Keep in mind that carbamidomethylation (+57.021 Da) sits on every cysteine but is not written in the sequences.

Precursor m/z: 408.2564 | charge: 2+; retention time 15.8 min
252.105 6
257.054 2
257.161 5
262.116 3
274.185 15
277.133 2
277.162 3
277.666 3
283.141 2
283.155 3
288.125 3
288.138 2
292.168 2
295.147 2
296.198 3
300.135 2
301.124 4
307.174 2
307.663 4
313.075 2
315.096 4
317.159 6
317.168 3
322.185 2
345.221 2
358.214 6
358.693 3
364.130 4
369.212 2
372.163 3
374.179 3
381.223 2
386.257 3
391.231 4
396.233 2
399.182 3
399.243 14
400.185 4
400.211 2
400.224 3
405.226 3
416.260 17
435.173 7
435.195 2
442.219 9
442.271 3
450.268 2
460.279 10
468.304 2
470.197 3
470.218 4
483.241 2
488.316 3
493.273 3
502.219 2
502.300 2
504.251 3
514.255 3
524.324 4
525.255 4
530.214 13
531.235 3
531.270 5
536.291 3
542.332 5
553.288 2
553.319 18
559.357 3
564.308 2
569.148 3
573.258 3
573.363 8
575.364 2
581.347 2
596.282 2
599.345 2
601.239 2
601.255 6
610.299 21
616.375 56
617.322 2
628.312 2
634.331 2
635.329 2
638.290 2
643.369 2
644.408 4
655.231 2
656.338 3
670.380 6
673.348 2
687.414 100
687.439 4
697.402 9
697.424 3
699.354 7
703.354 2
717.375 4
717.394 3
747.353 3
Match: KAGALTVR
Estimated probability: 0.95
Runners-up: n/a
Modified residues: none
Molecular formula: C35H66N12O10
Mass error: -5.2 ppm
Share of listed intensity explained: 37%
Cleavages seen: 5 of 7
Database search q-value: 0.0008
Protein match: Helix-turn-helix DNA-binding protein RodZ (rodZ, A0A0H3C4V7)
Location: 272-279
Taxon: Caulobacter vibrioides
Neutral mass: 814.498 Da
Order not shown by the fragments: L5-T6, V7-R8
Peak identities:
- b3, 257.16
- y2, 274.19
- y3-NH3, 358.21
- y4, 488.32
- b6-H2O, 524.32
- b6, 542.33
- y5, 559.36
- y6-NH3, 599.35
- y6, 616.38
- y7-NH3, 670.38
- y7, 687.41

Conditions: The sample comes from Caulobacter vibrioides NA1000. Conditions of this sample: strain: NA1000; medium: PYE. The proteins underwent trypsin digestion. Run on timsTOF Pro.